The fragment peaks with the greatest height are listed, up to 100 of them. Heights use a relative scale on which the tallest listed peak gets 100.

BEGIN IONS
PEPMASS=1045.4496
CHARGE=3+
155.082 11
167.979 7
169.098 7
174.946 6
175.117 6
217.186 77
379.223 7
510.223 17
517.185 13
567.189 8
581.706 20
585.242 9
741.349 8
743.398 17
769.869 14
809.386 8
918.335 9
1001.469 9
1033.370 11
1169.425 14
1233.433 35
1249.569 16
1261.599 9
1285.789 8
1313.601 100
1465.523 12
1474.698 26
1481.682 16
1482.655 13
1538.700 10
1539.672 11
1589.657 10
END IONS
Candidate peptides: {"NSM(diox)HVDMADEAYSIGPAPSQQSYLSM(ox)EK": 0.20, "NSMHVDM(diox)ADEAYSIGPAPSQQSYLSM(ox)EK": 0.15}
The peaks do not settle the modification site.
Precursor neutral mass: 3133.327 Da
What each peak is (top candidate):
internal GP	155.082
internal PA	169.098
y4	510.223
b9 2+	517.185
b10 2+	581.706
y13 2+	741.349
y14 2+	769.869
b8	918.335
y8	1001.469
b9	1033.370
b11	1233.433
y11	1313.601
b13-H2O	1465.523
y13	1481.682
y14	1538.700

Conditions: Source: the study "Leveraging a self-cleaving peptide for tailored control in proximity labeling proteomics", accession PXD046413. Source organism: Homo sapiens. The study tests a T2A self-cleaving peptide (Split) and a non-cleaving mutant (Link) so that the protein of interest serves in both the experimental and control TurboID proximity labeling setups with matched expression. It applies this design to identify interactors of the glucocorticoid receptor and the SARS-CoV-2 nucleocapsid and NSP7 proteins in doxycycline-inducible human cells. Sample details: material: cells; extract: streptavidin pull-down of biotinylated proteins. Digestion: trypsin. Which instrument? Q Exactive HF. Processing: isotope clusters collapsed and converted to charge 1; other peaks left as measured.